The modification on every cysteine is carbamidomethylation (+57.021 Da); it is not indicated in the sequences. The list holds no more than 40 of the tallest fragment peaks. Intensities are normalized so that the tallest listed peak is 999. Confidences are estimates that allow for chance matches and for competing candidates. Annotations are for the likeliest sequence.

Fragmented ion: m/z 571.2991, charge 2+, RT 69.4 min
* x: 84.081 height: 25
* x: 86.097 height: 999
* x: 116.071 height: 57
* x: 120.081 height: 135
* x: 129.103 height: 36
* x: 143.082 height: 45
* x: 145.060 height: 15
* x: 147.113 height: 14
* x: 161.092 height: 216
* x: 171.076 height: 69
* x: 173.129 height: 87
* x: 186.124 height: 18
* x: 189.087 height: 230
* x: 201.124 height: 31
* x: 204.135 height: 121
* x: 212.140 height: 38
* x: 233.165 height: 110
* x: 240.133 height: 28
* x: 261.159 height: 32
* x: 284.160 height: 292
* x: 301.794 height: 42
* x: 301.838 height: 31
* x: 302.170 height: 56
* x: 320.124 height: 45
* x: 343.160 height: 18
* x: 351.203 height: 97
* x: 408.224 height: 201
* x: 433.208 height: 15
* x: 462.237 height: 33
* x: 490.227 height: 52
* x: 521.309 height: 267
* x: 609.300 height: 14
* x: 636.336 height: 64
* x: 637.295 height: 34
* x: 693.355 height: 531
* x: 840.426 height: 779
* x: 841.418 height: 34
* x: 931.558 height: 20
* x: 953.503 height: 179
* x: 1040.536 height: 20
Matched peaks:
84.081: imm K-NH3
86.097: imm L/I
120.081: imm F
129.103: y1-H2O
147.113: y1
161.092: a2
171.076: b2-H2O
173.129: int SI-CO
186.124: y2-H2O
189.087: b2
201.124: int SI
204.135: y2
261.159: y5^2+
284.160: b3-H2O
302.170: b3
320.124: int FGN[+0.9840]
343.160: int GN[+0.9840]LG
351.203: y3
408.224: y4
433.208: int IFGN[+0.9840]
521.309: y5
636.336: y6
693.355: y7
840.426: y8
953.503: y9
1040.536: y10
Candidates, best first:
#1 TSIFGN[+0.9840]LGFGK | 99%
Modified residues: deamidation on N6; Theoretical neutral mass: 1140.5815 Da; Bond coverage: 10 of 10; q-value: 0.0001; Source protein: PH domain-containing protein (SMACR_00211, A0A8S9A1B3); Position in protein: 299-309; Residues whose order the peaks leave open: none

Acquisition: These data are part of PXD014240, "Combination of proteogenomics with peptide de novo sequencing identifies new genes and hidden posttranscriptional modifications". The specimen is from Sordaria macrospora. Recorded for this sample: strain: R19027 (wild type); genotype: wild type; genome: PRJNA391581; material: mycelium; time: 7 days; medium: BMM liquid medium; method: trypsin digestion, pH 8. Digestion protease: trypsin.